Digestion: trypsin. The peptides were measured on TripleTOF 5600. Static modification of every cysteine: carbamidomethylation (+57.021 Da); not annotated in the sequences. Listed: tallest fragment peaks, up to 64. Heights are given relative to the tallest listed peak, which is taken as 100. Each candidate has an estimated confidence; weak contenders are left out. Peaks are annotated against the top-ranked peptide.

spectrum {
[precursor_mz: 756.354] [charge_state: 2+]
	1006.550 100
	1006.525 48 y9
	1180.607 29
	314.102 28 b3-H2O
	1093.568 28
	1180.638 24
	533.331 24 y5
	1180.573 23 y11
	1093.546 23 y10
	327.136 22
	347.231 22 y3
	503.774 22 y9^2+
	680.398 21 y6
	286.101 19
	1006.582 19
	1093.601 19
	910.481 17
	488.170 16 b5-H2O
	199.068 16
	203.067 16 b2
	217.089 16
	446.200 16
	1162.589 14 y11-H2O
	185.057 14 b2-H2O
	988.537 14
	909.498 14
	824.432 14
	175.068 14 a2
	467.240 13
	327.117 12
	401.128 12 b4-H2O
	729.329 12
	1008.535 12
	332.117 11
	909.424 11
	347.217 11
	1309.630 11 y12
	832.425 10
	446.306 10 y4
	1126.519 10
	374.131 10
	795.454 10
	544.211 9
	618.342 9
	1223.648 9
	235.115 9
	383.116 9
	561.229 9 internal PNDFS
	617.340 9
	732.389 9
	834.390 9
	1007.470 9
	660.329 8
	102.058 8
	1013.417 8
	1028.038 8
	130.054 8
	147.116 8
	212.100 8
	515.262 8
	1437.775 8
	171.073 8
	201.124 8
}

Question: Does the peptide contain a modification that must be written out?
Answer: No.

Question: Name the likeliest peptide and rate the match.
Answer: DSESSPNDFSVSLK
Chance of being right: 99%
Other possibilities: none

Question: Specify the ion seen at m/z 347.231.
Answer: The ion y3 gives the peak at m/z 347.231; it corresponds to the last 3 residues (SLK), charge 1+.